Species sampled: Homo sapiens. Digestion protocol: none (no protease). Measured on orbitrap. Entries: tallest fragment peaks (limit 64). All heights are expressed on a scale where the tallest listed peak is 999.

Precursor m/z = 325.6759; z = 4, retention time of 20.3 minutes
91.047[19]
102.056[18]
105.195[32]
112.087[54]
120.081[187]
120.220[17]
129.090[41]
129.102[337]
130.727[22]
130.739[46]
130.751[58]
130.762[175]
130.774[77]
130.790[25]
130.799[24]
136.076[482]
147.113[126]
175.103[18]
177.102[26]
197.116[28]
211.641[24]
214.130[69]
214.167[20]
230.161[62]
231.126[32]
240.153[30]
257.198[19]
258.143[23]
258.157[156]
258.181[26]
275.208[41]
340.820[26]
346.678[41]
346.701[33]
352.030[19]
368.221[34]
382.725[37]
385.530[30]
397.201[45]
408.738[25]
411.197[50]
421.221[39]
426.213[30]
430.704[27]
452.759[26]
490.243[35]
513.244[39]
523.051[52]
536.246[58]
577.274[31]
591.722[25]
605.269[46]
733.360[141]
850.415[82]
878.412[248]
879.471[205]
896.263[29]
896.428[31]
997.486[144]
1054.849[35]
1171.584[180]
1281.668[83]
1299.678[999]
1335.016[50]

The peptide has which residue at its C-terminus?
It is lysine (K).

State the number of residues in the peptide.
Residue count: 10.

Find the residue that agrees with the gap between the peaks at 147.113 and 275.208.
The separation is 128.095, consistent with lysine (K) at residue mass 128.095.

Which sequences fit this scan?
RTYDREGFKK, 99%

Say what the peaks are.
147.113 is y1 +K; 275.208 is y2 +K; 211.641 is y3++ +F; 240.153 is y4++ +G; 382.725 is y6++ +RE; 879.471 is y7 +D; 258.157 is b2 +RT; 421.221 is b3 +Y; 536.246 is b4 +D; 346.678 is b5++ +R; 411.197 is b6++ +E; 878.412 is b7 +G; 513.244 is b8++ +F; 129.102 is y1-H2O; 257.198 is y2-H2O; 258.181 is y2-NH3; 430.704 is b7-H2O++; 230.161 is a2; 850.415 is a7; 1299.678 is p; 490.243 is internal REGF; 102.056 is imm(E); 112.087 is imm(R-NH3); 120.081 is imm(F); 136.076 is imm(Y)

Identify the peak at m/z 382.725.
Ion: y6++. m/z: 382.725. Corresponds to the last 6 residues (REGFKK), charge 2+.

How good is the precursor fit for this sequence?
Since the calculated m/z is 325.6756, the error works out to +1.0 ppm.

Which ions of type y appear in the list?
y1, y2, y3, y4, y6 and y7.

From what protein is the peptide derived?
Diphosphoinositol polyphosphate phosphohydrolase 2 (NUDT4, Q9NZJ9), residues 10 to 19; it is shared, with other genes numbering 1.